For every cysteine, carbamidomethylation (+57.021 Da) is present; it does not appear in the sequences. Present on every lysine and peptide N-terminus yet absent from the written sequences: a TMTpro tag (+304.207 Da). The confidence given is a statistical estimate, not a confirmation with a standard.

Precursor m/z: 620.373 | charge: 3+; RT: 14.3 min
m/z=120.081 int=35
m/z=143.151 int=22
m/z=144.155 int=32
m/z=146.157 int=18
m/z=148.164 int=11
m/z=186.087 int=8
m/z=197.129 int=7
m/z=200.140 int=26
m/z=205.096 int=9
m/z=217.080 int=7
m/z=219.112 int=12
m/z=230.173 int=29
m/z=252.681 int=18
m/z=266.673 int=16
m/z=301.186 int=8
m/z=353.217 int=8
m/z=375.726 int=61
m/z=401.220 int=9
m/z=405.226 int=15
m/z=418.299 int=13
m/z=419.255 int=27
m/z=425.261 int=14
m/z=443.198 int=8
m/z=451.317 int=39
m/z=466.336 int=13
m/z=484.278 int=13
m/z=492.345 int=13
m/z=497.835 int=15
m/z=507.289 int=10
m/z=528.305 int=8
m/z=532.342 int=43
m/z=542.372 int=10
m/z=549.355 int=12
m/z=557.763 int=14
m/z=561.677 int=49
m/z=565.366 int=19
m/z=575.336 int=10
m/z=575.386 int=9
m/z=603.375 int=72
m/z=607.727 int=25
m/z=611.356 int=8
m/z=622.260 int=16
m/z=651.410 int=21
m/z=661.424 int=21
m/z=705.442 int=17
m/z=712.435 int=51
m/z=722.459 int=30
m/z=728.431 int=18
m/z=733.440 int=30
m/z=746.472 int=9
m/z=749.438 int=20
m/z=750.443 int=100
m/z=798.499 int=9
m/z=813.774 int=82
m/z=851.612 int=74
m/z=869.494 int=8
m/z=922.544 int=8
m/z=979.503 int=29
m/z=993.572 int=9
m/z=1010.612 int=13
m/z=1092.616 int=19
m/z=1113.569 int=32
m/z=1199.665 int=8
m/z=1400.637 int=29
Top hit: NLAFVANLFNK [0.99]
Chemical formula: C75[13C]14H141N17[15N]4O21
From protein: Plastin-3 (PLS3, P13797)
Neutral mass: 1858.097 Da
Peaks accounted for: 120.08 imm F, 419.26 b(1)+, 451.32 y(1)+, 532.34 b(2)+, 565.37 y(2)+, 575.39 a(3)+, 603.38 b(3)+, 712.44 y(3)+, 750.44 b(4)+, 922.54 y(5)-NH3+, 993.57 y(6)-NH3+, 1010.61 y(6)+, 1092.62 y(7)-NH3+

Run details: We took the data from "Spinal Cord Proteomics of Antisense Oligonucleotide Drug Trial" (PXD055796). The sample derives from Homo sapiens. Digested with trypsin. Tandem mass spectra were obtained on Orbitrap Astral by means of HCD fragmentation.